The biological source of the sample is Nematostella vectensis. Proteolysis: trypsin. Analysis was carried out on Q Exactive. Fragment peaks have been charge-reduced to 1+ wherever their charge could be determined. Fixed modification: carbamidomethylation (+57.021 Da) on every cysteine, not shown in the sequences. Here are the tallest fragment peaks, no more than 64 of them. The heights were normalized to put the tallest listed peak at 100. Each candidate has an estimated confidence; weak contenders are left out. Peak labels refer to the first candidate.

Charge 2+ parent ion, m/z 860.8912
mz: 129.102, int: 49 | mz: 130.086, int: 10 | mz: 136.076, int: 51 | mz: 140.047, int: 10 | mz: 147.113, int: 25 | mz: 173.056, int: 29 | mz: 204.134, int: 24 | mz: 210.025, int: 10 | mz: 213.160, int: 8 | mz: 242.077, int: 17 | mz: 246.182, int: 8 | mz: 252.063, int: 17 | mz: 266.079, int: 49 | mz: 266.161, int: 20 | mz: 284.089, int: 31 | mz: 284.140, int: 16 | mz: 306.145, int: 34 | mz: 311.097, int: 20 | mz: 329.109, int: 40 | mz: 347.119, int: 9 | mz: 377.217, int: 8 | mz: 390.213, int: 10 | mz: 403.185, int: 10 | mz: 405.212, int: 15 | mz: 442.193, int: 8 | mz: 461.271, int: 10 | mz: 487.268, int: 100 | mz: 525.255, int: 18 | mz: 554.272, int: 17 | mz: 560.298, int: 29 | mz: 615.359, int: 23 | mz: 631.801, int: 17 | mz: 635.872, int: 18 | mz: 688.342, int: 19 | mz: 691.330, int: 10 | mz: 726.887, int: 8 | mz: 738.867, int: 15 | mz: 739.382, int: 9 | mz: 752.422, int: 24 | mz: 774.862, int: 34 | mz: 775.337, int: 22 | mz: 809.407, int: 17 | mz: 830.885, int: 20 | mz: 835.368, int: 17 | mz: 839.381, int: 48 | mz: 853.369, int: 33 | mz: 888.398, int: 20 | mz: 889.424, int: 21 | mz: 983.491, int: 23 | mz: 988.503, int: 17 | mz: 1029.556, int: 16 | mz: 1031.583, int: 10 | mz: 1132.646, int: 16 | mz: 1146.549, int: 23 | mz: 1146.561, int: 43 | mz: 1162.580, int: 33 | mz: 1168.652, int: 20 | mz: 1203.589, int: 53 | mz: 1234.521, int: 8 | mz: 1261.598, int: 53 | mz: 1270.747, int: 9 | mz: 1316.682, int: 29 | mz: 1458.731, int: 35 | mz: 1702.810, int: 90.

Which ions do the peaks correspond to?
147.113 (y_1) | 204.134 (y_2) | 390.213 (y_3) | 487.268 (y_4) | 615.359 (y_5) | 752.422 (y_6) | 983.491 (y_8) | 1146.549 (y_9) | 774.862 (y_13^2+) | 173.056 (b_1) | 347.119 (b_3) | 1234.521 (b_10) | 129.102 (y_1-H2O) | 130.086 (y_1-NH3) | 242.077 (b_2-H2O) | 329.109 (b_3-H2O) | 442.193 (b_4-H2O) | 403.185 (int(SSID)) | 136.076 (imm Y)

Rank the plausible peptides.
1. [+43.0058]-ESSIDYCAHKPWGK: strong, 85%
2. none of these: very weak, 15%

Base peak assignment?
m/z 487.268 is labelled y_4, which refers to the last 4 residues (PWGK), charge 1+.